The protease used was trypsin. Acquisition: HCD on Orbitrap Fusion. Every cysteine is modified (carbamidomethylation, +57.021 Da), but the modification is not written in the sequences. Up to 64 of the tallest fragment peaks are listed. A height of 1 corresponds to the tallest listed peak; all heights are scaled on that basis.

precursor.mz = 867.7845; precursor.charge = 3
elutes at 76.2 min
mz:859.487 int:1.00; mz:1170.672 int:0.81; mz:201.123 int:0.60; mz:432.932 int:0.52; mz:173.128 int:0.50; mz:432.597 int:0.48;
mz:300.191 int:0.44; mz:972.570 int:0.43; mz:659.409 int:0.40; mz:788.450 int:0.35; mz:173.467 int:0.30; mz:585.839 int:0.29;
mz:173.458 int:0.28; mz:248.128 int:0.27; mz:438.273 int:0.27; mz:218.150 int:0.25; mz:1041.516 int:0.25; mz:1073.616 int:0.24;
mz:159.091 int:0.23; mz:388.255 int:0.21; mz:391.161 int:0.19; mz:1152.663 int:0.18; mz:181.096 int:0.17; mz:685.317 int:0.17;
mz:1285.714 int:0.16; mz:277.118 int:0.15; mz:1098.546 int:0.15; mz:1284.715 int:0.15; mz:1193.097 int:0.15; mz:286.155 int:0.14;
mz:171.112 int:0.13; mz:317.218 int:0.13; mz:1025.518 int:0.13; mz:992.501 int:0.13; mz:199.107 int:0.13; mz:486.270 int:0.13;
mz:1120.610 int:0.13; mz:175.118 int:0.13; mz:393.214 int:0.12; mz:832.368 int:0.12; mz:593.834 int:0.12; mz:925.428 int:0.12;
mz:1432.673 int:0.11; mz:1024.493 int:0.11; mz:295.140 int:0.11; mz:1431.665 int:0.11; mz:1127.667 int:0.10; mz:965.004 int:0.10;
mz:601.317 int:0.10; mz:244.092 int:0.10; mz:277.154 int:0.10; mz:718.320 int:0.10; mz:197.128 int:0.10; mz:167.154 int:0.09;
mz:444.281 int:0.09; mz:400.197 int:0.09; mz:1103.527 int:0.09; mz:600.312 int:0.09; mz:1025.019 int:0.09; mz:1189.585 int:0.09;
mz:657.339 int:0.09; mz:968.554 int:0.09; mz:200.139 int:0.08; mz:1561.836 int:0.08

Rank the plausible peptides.
TVVWNGPMGVFENPTLAEGTIAVAK - 0.99

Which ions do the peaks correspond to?
159.091 imm(W), 171.112 int AV, 173.128 a2, 181.096 int PT-H2O, 199.107 int PT, 200.139 y2-H2O, 201.123 b2, 218.150 y2, 244.092 int EN, 277.118 int FE, 286.155 int VW, 300.191 b3, 317.218 y3, 388.255 y4, 391.161 int FEN, 400.197 int VWN, 486.270 b4, 585.839 y12++, 600.312 b5, 657.339 b6, 659.409 y7, 788.450 y8, 859.487 y9, 925.428 b9-NH3, 972.570 y10, 1024.493 b10-NH3, 1041.516 b10, 1073.616 y11, 1152.663 y12-H2O, 1170.672 y12, 1284.715 y13, 1285.714 y13 13C, 1431.665 b13, 1432.673 b13 13C

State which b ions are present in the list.
b2, b3, b4, b5, b6, b10 and b13.

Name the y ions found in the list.
y2, y3, y4, y7, y8, y9, y10, y11, y12 and y13.